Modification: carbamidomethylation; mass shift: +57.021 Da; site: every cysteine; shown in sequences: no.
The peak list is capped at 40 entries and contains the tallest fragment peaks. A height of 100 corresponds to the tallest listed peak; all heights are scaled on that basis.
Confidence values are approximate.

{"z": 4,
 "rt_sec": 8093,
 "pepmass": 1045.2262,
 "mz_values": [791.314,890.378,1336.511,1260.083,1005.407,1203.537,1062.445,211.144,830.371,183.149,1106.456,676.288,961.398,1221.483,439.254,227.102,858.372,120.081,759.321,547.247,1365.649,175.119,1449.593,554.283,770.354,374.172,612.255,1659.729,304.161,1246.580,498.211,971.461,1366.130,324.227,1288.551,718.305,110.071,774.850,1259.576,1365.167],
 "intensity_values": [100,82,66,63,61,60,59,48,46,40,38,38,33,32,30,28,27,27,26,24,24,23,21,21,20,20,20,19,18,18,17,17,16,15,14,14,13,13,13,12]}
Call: SCIHNFMATPEFLINDYTHNIPLIDDTDVDENEER (prob. 0.99)
PTMs: only the fixed ones
Calculated mass: 4176.8681 Da
Observed mass: 4176.876 Da
Ions assigned: [(110.071, "immonium H"), (120.081, "immonium F"), (175.119, "y1"), (183.149, "IP-CO internal"), (211.144, "IP internal"), (227.102, "PE internal"), (304.161, "y2"), (324.227, "IPL internal"), (374.172, "PEF internal"), (439.254, "PLID internal"), (498.211, "b4"), (547.247, "y4"), (554.283, "PLIDD internal"), (612.255, "b5"), (676.288, "y5"), (718.305, "b12 2+"), (759.321, "b6"), (774.850, "b13 2+"), (791.314, "y6"), (830.371, "y14 2+"), (961.398, "b8"), (1005.407, "y8"), (1062.445, "b9"), (1106.456, "y9"), (1203.537, "b20 2+"), (1221.483, "y10"), (1260.083, "b21 2+"), (1288.551, "b11"), (1336.511, "y11"), (1449.593, "y12"), (1659.729, "y14")]

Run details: Species in the dataset: Mus musculus and Rattus norvegicus. Peptides were generated by digestion with trypsin. Fragmentation type: HCD.